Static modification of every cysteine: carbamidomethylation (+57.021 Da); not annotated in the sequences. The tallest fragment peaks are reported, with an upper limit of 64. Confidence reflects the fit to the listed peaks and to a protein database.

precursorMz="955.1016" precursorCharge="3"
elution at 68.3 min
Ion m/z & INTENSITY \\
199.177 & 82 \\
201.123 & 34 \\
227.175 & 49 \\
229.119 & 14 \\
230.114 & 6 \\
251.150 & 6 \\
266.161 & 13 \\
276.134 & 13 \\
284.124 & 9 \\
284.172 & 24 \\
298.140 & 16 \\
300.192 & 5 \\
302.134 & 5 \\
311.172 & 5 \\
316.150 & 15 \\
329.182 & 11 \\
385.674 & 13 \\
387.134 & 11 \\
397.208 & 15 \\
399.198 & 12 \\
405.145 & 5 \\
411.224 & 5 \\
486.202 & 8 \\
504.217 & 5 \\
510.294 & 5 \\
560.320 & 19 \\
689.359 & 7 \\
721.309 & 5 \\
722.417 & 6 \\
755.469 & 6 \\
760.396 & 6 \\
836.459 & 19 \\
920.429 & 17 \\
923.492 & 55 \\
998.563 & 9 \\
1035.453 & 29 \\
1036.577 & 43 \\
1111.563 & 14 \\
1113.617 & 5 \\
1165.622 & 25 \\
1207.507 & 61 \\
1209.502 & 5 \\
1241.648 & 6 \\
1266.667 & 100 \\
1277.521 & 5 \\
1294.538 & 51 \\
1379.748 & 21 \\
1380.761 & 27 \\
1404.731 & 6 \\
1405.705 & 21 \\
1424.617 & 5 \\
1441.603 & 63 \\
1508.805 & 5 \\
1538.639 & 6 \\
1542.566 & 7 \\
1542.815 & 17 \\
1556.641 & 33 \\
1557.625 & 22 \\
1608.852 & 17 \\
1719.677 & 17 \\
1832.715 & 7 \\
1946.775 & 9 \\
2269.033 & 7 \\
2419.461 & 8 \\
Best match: LILDSVFQNNYDFSGDDCAEYLHK (firm, 99%)
Formula: C127H183N31O43S | Monoisotopic mass: 2862.2807 Da | Mass error: +0.8 ppm | Share of listed intensity explained: 51% | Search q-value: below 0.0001 | Neutral mass: 2862.283 Da | Order not fixed by the main ion series: L3-N10, G15-D16, Y21-L22, H23-K24
Assigned peaks: 199.18 = a2+, 201.12 = internal LD-CO, 227.18 = b2+, 229.12 = internal LD, 251.15 = internal LH, 266.16 = y2-H2O+, 276.13 = internal FQ, 284.12 = internal DSV-H2O, 284.17 = y2+, 298.14 = internal LDS-H2O, 302.13 = internal DSV, 316.15 = internal LDS, 504.22 = internal FQNN, 560.32 = y4+, 689.36 = y5+, 721.31 = y12++, 760.40 = y6+, 920.43 = y7+, 1035.45 = y8+, 1207.51 = y10+, 1277.52 = y11-NH3+, 1294.54 = y11+, 1441.60 = y12+, 1538.64 = y13-H2O+, 1556.64 = y13+, 1719.68 = y14+

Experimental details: Sample conditions: organism: Treponema phagedenis; material: cell pellet. The enzyme used for digestion was trypsin. The instrument was Q Exactive.